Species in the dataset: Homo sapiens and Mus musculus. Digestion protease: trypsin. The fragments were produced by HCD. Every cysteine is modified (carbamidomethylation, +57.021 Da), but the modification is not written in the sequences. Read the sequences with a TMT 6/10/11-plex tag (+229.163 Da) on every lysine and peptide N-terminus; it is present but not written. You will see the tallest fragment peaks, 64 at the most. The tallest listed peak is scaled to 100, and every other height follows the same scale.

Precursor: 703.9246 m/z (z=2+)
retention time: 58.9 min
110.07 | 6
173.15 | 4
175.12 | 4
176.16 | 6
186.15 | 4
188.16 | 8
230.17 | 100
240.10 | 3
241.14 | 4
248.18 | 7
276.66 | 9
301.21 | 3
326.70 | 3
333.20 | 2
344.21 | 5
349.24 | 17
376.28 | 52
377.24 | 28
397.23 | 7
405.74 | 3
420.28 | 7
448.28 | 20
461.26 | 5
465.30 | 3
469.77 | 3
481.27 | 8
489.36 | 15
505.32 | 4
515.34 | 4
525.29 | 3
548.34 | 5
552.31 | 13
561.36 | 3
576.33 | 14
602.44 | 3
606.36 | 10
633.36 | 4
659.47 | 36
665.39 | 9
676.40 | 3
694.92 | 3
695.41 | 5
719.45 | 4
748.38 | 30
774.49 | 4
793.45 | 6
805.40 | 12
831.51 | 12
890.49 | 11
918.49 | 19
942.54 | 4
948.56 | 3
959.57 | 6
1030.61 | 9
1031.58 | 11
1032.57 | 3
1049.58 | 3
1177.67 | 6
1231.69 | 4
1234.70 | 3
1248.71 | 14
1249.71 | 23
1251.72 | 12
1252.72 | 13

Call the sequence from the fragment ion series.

Precursor m/z 703.9246, charge 2+, neutral mass 1405.835 Da.

y-ion series, C-terminus onward, starting at 19.018 (water plus a proton):
y1 376.28: +357.26 = K(+229.16)
y2 489.36: +113.08 = L/I
y3 602.44: +113.08 = L/I
y4 659.47: +57.03 = G
y5 774.49: +115.02 = D
y6 831.51: +57.02 = G
y7 959.57: +128.06 = Q
y8 1030.61: +71.04 = A
Spacing between the final y ion and MH+: 376.23 = F with the terminal +229.16

Stepping through the b ions from the N-terminus, beginning from a proton (1.007):
b1 377.24: +376.23 = F with the terminal +229.16
b2 448.28: +71.04 = A
b3 576.33: +128.05 = Q
b4 633.36: +57.03 = G
b5 748.38: +115.02 = D
b6 805.40: +57.02 = G
b7 918.49: +113.09 = L/I
b8 1031.58: +113.09 = L/I
MH+ less water exceeds the last b ion by 357.25, corresponding to K(+229.16)

The matching peptide is FAQGDGLIK; 1405.833 Da is its calculated mass. Caveat: nothing in these steps tells L from I.

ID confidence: confident
Fragment ions:
230.17: whole tag
349.24: a1
376.28: y1
377.24: b1
420.28: a2
448.28: b2
489.36: y2
548.34: a3
576.33: b3
602.44: y3
633.36: b4
659.47: y4
694.92: p-H2O^2+
695.41: p-NH3^2+
748.38: b5
774.49: y5
805.40: b6
831.51: y6
890.49: a7
918.49: b7
942.54: y7-NH3
959.57: y7
1030.61: y8
1031.58: b8